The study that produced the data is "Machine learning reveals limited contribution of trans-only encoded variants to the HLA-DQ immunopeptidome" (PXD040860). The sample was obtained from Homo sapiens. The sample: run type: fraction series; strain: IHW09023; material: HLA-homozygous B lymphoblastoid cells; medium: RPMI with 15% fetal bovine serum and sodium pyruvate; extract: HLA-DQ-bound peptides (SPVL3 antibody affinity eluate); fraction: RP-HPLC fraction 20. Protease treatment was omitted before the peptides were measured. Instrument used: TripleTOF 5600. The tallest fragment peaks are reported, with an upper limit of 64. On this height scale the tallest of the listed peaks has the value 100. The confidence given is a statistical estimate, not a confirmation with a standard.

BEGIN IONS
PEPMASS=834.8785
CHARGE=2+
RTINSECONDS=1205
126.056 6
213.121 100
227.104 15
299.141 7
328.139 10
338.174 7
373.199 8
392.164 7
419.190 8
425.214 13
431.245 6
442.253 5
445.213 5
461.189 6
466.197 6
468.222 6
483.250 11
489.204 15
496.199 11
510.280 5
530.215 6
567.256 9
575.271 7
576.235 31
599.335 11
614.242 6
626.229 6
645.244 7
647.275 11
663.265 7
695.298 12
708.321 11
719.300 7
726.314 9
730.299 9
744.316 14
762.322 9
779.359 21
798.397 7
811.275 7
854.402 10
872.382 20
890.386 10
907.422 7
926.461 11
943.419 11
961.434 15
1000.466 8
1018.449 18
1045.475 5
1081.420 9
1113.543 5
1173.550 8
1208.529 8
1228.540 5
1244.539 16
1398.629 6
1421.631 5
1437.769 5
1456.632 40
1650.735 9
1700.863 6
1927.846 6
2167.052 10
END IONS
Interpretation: SPDFESVQAGPEPDPP, 0.99
Elemental formula: C73H105N17O28
Monoisotopic mass: 1667.7315 Da
Protein's organism: Homo sapiens
Neutral mass: 1667.742 Da
Peak identities: 213.121 = y2 | 1456.632 = b14 | 576.235 = b5 | 779.359 = y8 | 872.382 = b8-H2O | 1018.449 = b10 | 1244.539 = b12 | 227.104 = internal PE | 961.434 = b9 | 744.316 = b7-H2O | 708.321 = y7 | 943.419 = b9-H2O | 890.386 = b8 | 762.322 = b7 | 907.422 = y9 | 663.265 = b6 | 645.244 = b6-H2O